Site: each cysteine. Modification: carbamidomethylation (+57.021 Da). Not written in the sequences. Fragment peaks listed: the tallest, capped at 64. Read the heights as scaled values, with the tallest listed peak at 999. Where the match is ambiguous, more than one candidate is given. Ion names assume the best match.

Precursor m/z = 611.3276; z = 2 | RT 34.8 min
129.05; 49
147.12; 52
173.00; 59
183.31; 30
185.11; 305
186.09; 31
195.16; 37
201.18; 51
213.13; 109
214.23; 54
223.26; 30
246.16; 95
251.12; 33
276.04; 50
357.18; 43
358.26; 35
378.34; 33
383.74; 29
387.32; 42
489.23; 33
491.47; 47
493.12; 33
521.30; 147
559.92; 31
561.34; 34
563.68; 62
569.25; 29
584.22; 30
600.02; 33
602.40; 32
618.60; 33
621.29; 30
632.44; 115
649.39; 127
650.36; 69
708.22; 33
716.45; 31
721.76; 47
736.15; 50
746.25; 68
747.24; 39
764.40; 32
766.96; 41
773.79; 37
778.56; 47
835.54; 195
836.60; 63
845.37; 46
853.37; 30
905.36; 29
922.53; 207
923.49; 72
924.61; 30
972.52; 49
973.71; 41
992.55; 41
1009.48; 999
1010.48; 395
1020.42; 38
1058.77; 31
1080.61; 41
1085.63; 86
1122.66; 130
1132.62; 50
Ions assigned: y1 +K = 147.12, y2 +V = 246.16, y4 +FQ = 521.30, y5 +Q = 649.39, y6 +E = 778.56, y7 +G = 835.54, y8 +S = 922.53, y9 +S = 1009.48, y10 +L = 1122.66, b2 +VL = 213.13, b4 +SS = 387.32, y1-18 = 129.05, y3-17 = 357.18, y5-17 = 632.44, y8-17 = 905.36, y9-17 = 992.55, b2-18 = 195.16, a2 = 185.11, parent-18^2 = 602.40, y5+i = 650.36, y7+i = 836.60, y8+i = 923.49, y9+i = 1010.48
Match: VLSSGEQFQVK
Confidence in the match: 0.99
PTMs: none
Molecular formula: C54H88N14O18
Precursor mass error: +0.4 ppm
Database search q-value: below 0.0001
Order not shown by the fragments: F8-Q9

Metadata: Sample: Arabidopsis thaliana. Conditions of this sample: treatment: CLE45 peptide; material: roots; dose: 20 nM; time: 3 h treatment; extract: anti-GFP immunoprecipitate, gel lane 15-250 kDa. For digestion, trypsin was used. The data come from Orbitrap Fusion. The fragment scans are low resolution (about ±0.5 m/z).